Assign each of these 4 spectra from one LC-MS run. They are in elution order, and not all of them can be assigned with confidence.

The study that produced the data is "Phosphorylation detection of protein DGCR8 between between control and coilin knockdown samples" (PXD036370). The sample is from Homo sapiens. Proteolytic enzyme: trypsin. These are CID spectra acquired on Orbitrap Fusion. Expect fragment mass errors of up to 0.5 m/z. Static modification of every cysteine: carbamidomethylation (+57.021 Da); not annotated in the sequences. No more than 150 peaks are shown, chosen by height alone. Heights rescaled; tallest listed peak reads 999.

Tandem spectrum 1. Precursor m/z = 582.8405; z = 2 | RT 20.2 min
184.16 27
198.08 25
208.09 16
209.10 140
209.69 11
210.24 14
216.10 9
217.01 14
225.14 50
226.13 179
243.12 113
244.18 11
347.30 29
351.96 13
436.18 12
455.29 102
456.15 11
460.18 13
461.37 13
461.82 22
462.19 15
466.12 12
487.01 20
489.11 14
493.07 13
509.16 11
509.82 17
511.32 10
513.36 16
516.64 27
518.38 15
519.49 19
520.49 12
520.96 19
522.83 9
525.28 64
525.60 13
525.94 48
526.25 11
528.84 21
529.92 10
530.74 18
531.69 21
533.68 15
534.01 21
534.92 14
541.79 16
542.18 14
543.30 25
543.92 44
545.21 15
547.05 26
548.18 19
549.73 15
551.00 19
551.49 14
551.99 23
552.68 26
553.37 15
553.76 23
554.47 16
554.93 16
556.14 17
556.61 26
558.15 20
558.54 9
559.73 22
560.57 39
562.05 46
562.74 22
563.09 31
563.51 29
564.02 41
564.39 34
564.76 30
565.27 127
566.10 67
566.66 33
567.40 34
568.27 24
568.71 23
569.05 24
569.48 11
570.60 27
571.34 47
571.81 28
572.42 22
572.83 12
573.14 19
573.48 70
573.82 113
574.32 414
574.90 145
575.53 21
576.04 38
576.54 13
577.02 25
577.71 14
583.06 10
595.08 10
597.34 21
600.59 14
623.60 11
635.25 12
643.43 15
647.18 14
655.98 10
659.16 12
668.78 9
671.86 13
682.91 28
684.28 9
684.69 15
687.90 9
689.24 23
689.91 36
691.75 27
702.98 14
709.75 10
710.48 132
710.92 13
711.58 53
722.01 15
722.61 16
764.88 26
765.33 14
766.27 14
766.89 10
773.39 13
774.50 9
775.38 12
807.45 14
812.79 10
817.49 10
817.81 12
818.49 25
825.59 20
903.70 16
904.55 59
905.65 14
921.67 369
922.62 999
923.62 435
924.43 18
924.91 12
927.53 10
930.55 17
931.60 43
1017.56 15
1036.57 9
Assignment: NKPN(+0.98)LHILSK - near certain
Modified residues: deamidation on N4; Protein's organism: Homo sapiens; Neutral mass: 1163.666 Da; Residues the ladder does not order: N1-K2, H6-I7, S9-K10
Fragment annotation: 922.62 is y8; 923.62 is y8+i; 574.32 is precursor-18^2; 226.13 is b2-17; 710.48 is y6; 243.12 is b2; 455.29 is b4; 904.55 is y8-18; 225.14 is b2-18; 931.60 is b8; 347.30 is y3; 818.49 is b7; 597.34 is y5; 825.59 is y7; 905.65 is y8-18+i; 456.15 is b4+i

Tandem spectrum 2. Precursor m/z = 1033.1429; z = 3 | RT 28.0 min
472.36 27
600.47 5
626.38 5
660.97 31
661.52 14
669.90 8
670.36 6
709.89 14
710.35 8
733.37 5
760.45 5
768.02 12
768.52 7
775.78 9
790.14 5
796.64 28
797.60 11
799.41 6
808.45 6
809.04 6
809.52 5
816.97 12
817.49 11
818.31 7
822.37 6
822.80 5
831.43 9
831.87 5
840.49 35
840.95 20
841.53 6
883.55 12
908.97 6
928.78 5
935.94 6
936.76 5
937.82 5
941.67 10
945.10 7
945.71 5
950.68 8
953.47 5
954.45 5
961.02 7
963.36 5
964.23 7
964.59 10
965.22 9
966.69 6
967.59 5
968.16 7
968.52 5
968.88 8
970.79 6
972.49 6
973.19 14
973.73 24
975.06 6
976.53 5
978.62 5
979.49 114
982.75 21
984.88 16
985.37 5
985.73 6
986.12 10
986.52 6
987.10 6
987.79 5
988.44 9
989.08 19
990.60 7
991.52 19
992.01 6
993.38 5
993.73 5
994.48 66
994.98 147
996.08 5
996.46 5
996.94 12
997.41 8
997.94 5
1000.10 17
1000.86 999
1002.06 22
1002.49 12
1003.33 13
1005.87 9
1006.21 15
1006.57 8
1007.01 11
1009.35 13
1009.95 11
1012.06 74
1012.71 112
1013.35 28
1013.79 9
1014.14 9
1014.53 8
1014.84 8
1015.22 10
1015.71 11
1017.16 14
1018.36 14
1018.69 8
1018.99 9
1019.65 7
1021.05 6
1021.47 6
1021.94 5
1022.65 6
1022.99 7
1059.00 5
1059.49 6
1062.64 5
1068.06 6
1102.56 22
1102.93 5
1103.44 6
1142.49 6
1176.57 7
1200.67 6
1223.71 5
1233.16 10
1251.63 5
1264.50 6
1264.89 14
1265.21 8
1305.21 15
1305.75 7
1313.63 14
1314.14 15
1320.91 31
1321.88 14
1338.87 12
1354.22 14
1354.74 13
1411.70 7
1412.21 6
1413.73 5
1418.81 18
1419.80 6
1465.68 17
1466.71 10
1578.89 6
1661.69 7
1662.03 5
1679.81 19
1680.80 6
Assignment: M(+15.99)KDNEEREQSSDLTPS(+79.97)GDVSPVKPLSR - toss-up; alternatively M(+15.99)KDNEEREQSSDLTPSGDVS(+79.97)PVKPLSR - long shot
Positional isomers that this scan does not fully resolve.
Protein's organism: Homo sapiens; Neutral mass: 3096.407 Da
Fragment annotation (first sequence): 1000.86 is precursor-98^3; 840.49 is b14^2; 660.97 is y13-98^2; 1320.91 is y13-98; 796.64 is y7; 472.36 is y4; 1102.56 is b20-98^2; 982.75 is y9; 1321.88 is y13-98+i; 797.60 is y7+i

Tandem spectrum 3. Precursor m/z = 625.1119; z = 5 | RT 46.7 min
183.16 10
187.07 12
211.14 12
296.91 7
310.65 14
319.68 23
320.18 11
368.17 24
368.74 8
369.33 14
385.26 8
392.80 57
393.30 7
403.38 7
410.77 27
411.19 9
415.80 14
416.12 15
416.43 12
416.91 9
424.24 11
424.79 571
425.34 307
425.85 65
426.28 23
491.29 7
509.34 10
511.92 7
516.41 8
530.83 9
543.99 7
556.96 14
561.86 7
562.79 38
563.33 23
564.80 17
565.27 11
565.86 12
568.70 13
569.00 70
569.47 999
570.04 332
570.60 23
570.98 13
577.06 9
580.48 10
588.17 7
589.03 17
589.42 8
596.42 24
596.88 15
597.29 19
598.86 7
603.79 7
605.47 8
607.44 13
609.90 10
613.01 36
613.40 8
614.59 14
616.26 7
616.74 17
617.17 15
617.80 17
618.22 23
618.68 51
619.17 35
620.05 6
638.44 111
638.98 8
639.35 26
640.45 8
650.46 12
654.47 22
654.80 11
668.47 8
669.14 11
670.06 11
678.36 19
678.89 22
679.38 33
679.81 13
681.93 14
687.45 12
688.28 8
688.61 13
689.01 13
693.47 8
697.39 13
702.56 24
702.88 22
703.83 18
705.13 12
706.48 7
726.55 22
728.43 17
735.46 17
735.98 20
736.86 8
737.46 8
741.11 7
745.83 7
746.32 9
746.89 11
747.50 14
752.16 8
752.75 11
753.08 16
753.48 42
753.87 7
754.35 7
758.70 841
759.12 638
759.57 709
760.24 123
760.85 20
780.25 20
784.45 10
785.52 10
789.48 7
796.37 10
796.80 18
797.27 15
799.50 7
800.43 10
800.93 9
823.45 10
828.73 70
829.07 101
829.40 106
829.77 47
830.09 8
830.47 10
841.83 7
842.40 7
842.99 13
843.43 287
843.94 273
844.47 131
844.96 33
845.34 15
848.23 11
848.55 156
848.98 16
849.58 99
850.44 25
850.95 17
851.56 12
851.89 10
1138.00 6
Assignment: unknown
Neutral mass: 3120.523 Da

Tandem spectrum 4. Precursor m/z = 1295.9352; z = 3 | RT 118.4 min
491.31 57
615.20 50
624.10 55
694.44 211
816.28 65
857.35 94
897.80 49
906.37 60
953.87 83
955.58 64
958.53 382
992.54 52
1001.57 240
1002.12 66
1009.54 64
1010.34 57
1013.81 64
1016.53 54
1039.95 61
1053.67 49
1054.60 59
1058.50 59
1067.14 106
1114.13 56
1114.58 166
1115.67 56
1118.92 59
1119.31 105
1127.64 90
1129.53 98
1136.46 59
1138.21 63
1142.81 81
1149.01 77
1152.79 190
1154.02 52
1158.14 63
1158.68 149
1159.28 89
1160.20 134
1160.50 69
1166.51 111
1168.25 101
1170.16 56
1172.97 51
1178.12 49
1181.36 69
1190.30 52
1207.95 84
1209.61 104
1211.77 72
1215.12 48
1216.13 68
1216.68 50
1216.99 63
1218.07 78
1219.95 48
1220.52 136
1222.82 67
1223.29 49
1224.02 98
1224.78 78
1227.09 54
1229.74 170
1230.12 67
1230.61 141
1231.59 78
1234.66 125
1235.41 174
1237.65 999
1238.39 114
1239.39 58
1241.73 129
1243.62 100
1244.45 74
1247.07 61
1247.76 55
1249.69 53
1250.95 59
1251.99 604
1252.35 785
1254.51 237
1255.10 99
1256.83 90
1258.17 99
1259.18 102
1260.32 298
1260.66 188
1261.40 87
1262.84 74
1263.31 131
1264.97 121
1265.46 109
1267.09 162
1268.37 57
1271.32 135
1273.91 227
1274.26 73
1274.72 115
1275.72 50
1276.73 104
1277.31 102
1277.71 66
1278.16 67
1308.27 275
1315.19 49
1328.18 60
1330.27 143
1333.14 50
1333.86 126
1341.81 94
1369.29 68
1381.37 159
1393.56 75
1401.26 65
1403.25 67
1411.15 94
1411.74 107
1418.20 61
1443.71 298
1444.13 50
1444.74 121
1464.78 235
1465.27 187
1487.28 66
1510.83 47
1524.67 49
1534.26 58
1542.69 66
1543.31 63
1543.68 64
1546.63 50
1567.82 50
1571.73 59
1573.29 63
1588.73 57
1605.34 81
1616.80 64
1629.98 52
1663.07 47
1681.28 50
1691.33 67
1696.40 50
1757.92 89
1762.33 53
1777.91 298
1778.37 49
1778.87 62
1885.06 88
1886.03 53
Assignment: VRP(+15.99)VYNFFECENPSEPFGASVTIDGVTYGSGTASSK - long shot; alternatively VRPVYNFFECENP(+15.99)SEPFGASVTIDGVTYGSGTASSK - long shot; alternatively VRPVYNFFECENPSEP(+15.99)FGASVTIDGVTYGSGTASSK - long shot
Positional isomers that this scan does not fully resolve.
Neutral mass: 3884.784 Da
Fragment annotation (first sequence): 958.53 is y10; 1443.71 is y15; 1001.57 is y21^2; 1464.78 is b26^2; 694.44 is y8; 1229.74 is y13; 1114.58 is y12; 1263.31 is y35^3; 857.35 is y9; 1757.92 is y19; 1885.06 is y35-18^2 or b15; 1158.14 is y24^2; 1571.73 is b12; 1115.67 is y12+i; 1629.98 is y17; 1215.12 is y25^2